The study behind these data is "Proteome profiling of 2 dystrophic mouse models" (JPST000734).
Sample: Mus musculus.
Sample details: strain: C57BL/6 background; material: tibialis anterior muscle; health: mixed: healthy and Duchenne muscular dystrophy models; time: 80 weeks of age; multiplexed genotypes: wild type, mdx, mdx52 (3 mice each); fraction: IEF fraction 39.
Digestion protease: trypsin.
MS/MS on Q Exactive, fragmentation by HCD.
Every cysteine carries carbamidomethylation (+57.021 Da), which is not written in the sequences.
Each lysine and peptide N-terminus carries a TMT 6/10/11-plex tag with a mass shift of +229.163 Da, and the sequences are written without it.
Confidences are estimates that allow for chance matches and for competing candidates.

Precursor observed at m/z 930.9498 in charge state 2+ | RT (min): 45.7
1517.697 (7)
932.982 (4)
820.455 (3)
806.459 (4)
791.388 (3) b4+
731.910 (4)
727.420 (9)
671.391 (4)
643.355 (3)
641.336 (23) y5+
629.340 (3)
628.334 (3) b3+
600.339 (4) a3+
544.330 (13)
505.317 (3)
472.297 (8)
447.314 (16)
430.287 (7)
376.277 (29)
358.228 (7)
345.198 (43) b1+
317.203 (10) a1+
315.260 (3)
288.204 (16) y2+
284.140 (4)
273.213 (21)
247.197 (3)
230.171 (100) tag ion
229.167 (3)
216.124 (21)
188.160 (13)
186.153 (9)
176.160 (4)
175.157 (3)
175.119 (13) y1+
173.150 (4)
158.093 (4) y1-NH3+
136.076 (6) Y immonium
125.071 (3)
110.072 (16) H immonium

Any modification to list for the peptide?
No modification to report.

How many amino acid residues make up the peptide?
It contains 12 residues.

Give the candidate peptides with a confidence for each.
DPWYQWDHSELR
Estimated confidence: 0.99
Alternatives: -